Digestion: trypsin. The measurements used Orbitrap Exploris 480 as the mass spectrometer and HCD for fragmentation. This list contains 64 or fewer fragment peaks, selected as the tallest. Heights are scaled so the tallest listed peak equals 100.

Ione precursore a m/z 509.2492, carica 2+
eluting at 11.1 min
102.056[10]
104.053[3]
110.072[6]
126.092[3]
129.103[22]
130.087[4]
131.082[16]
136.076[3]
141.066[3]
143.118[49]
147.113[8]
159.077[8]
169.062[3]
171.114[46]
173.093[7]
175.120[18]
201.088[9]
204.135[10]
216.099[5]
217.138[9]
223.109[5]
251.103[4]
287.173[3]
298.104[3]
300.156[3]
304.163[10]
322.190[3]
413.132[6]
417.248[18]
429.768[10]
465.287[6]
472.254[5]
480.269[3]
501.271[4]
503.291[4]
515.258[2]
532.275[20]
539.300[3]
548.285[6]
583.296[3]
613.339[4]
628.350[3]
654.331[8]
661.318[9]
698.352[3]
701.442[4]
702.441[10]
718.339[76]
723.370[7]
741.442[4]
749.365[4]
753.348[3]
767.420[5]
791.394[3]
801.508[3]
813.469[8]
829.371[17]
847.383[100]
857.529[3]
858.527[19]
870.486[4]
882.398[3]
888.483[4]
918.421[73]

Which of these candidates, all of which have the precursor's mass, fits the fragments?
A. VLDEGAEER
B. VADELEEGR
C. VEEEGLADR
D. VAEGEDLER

Candidate D, VAEGEDLER. Number of matched b and y ions: 3 for A, 4 for B, 2 for C and 10 for D.

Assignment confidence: high, 99%
Interpreted peaks:
102.056 → E immonium
143.118 → a2
171.114 → b2
173.093 → int. AE-CO
175.120 → y1
201.088 → int. AE
300.156 → b3
304.163 → y2
417.248 → y3
532.275 → y4
661.318 → y5
718.339 → y6
829.371 → y7-H2O
847.383 → y7
918.421 → y8